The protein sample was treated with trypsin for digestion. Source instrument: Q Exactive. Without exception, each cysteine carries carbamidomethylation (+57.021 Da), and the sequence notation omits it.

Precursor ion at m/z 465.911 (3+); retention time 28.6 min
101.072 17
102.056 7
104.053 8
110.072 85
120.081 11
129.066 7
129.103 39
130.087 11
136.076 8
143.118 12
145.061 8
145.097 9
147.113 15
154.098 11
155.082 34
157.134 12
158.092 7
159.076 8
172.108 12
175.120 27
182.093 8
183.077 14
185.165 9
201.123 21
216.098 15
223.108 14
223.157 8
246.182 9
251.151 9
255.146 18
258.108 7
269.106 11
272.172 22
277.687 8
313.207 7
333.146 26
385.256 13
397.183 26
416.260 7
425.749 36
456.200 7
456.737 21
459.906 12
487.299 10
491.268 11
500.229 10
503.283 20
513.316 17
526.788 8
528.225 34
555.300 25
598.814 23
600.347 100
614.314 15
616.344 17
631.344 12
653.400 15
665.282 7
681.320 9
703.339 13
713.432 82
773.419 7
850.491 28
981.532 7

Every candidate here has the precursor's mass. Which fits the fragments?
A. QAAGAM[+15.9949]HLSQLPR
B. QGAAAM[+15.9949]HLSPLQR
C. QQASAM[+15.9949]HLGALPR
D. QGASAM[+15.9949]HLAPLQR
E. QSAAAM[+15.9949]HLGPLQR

A - QAAGAM[+15.9949]HLSQLPR. Matched fragment ions of the b and y series: 9 for A, 7 for B, 6 for C, 6 for D and 5 for E.

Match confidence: very high
Fragment matches:
600.347 y_5
110.072 immonium H
713.432 y_6
425.749 y_7²⁺
528.225 b_6-H2O
850.491 y_7
175.120 y_1
333.146 b_7-H2O²⁺
598.814 y_11²⁺
272.172 y_2
201.123 int(LS)
255.146 y_2-NH3
101.072 a_1
513.316 y_4
216.098 int(SQ)
183.077 b_2-NH3
385.256 y_3
172.108 a_2
459.906 parent-H2O³⁺
251.151 int(HL)
104.053 immonium M
182.093 b_2-H2O
223.157 int(HL-CO)
129.066 int(AG)
665.282 b_7-H2O
158.092 y_1-NH3